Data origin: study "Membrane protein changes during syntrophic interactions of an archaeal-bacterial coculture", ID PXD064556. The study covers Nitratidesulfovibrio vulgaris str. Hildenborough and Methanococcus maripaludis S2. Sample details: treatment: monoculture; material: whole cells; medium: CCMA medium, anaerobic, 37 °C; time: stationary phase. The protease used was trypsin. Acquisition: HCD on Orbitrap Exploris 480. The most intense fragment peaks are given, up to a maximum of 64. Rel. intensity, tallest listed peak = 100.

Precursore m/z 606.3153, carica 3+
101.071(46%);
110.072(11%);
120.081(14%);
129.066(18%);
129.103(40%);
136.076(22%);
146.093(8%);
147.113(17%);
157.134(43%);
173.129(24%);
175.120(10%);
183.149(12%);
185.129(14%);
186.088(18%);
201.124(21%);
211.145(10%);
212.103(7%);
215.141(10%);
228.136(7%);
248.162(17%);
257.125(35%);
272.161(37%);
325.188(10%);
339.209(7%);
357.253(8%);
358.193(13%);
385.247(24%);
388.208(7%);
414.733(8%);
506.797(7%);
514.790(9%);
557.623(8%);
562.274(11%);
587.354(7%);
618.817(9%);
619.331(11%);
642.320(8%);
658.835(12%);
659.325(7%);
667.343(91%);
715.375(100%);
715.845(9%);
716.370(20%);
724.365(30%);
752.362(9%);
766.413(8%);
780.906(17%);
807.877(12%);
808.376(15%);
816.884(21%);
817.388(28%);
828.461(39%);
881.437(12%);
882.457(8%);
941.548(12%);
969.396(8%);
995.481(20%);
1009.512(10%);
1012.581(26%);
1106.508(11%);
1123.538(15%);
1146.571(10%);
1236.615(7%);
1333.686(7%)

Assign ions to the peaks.
147.11 = y1+, 248.16 = y2+, 766.41 = y6+, 881.44 = y7+, 995.48 = y8+, 1123.54 = y9+, 562.27 = y9++, 1236.62 = y10+, 618.82 = y10++, 1333.69 = y11+, 667.34 = y11++, 724.37 = y12++, 780.91 = y13++, 129.07 = b2+, 257.13 = b3+, 129.10 = y1-H2O+, 1106.51 = y9-NH3+, 658.84 = y11-NH3++, 715.85 = y12-NH3++, 101.07 = a2+, 325.19 = int(LNP), 120.08 = Imm-F

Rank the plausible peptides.
1) AGQLNPLQNDFNKETK, secure

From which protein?
CBS domain-containing protein (MMP1359, Q6LXJ1, Methanococcus maripaludis), residues 191 to 206.

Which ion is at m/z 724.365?
The peak at m/z 724.365 belongs to y12++, i.e. the last 12 residues (NPLQNDFNKETK), charge 2+.

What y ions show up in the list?
y1, y2, y6, y7, y8, y9, y10, y11, y12 and y13.